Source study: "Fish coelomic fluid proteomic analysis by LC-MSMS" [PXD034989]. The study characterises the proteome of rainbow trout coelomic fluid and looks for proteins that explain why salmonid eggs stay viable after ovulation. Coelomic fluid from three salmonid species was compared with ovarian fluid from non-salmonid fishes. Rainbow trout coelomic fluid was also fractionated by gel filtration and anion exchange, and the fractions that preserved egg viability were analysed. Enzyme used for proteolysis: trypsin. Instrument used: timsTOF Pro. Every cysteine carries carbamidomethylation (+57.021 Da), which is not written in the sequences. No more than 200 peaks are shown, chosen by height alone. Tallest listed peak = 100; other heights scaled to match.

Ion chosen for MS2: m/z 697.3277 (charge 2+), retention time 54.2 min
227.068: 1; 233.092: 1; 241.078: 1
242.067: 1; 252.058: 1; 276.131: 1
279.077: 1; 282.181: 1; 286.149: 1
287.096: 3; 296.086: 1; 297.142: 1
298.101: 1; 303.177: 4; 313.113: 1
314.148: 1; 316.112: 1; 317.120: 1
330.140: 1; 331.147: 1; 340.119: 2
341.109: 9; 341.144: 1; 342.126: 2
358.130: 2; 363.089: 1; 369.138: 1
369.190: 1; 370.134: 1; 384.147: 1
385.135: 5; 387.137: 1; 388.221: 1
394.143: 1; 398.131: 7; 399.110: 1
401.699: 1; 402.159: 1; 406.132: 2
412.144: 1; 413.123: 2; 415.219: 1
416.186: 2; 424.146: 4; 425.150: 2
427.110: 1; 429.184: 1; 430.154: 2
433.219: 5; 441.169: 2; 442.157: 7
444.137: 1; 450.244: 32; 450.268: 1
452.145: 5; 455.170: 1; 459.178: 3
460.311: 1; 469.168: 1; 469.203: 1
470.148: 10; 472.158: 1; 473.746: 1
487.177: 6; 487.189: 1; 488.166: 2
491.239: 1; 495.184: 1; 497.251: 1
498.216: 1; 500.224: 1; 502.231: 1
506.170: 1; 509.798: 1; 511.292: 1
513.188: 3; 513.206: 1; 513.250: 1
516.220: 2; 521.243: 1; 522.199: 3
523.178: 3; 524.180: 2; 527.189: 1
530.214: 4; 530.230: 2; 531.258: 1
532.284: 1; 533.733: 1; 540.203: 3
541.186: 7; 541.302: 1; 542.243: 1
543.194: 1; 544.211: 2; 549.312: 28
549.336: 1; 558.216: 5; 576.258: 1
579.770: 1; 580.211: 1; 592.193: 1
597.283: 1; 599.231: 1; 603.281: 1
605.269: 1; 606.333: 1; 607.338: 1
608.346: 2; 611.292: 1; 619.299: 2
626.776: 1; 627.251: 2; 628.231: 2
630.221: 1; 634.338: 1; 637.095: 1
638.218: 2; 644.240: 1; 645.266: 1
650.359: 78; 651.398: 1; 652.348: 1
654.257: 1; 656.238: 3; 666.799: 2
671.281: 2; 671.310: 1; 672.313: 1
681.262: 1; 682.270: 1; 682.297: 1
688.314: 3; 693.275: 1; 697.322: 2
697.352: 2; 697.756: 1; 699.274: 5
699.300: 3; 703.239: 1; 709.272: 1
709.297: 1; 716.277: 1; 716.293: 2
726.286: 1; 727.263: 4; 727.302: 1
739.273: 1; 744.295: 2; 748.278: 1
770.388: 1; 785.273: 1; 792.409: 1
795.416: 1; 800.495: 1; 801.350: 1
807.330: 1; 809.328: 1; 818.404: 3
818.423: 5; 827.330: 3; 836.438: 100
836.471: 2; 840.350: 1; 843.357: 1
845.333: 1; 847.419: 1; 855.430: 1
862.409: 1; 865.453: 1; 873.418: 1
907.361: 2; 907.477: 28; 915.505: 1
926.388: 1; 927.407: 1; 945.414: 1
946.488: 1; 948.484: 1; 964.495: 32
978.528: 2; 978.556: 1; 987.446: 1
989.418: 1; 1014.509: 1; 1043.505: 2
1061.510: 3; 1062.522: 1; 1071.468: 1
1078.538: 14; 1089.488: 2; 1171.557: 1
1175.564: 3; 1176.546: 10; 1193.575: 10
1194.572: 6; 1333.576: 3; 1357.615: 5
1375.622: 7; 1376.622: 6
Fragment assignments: y2+ = 303.177 | y3+ = 450.244 | y4+ = 549.312 | y5+ = 650.359 | y6+ = 836.438 | y7+ = 907.477 | y8+ = 964.495 | y9+ = 1078.538 | y10+ = 1193.575 | y10++ = 597.283 | b3+ = 316.112 | b4+ = 430.154 | b5+ = 487.177 | b6+ = 558.216 | b7+ = 744.295 | b8+ = 845.333 | y2-NH3+ = 286.149 | y3-NH3+ = 433.219 | y4-NH3+ = 532.284 | y6-H2O+ = 818.423 | y8-H2O+ = 946.488 | y8-H2O++ = 473.746 | y9-NH3+ = 1061.510 | y9-NH3++ = 531.258 | y10-H2O+ = 1175.564 | y10-NH3+ = 1176.546 | b3-H2O+ = 298.101 | b4-H2O+ = 412.144 | b4-NH3+ = 413.123 | b5-H2O+ = 469.168 | b5-NH3+ = 470.148 | b6-H2O+ = 540.203 | b6-NH3+ = 541.186 | b7-H2O+ = 726.286 | b7-NH3+ = 727.263 | b8-H2O+ = 827.330 | b9-H2O+ = 926.388 | a4+ = 402.159 | a7+ = 716.293 | precursor-H2O++ = 688.314 | precursor++ = 697.322 | int(FQ) = 276.131 | int(DNG) = 287.096 | int(NGAW) = 429.184 | y9-NH3+ isotope = 1062.522 | y10+ isotope = 1194.572
Putative peptide: AEDNGAWTVFQR
Chance of being right: 99%
Modified residues: none | Precursor mass error: -1.0 ppm | Intensity explained: 64% | Stretches of unproven order: A1-E2, Q11-R12